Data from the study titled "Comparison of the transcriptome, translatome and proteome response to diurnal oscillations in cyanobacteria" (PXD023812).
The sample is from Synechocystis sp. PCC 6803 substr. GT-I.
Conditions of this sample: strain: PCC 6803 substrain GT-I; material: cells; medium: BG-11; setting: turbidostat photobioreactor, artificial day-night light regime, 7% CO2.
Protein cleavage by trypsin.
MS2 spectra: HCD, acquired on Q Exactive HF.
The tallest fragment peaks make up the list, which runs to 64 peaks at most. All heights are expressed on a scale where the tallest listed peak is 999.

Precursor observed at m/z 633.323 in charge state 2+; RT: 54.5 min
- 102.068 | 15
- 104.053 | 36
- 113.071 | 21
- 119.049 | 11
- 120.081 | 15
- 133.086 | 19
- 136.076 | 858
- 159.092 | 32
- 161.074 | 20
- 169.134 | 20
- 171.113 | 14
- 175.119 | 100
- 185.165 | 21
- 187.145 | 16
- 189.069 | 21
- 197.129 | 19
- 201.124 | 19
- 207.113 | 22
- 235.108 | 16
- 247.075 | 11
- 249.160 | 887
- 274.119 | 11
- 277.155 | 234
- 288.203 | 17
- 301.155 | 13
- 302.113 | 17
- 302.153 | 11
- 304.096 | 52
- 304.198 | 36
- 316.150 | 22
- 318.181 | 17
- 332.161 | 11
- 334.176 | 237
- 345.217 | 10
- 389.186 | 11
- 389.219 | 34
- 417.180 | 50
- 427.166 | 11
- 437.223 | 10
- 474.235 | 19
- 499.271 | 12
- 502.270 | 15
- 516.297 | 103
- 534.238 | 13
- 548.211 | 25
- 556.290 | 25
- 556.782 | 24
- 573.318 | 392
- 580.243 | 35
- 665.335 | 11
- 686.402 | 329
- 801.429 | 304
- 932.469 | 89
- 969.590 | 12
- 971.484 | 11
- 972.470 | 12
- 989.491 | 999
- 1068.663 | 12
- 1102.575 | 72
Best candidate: YLGMDIGPMLR [very high]
Elemental formula: C56H92N14O15S2; Calculated mass: 1264.6308 Da; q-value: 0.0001; Protein: Ribose-phosphate pyrophosphokinase (prs, Q55848); Precursor neutral mass: 1264.631 Da; Order taken from the database: P8-M9
Marked peaks:
mz,ion
104.053,imm M
136.076,imm Y
161.074,int GM-CO
171.113,int LG
175.119,y1
189.069,int GM
247.075,int MD
249.160,a2
277.155,b2
288.203,y2
302.153,int LGM
304.096,int GMD
334.176,b3
417.180,int LGMD
499.271,y4-NH3
516.297,y4
556.290,y5-NH3
573.318,y5
580.243,b5
686.402,y6
801.429,y7
932.469,y8
971.484,y9-H2O
972.470,y9-NH3
989.491,y9
1102.575,y10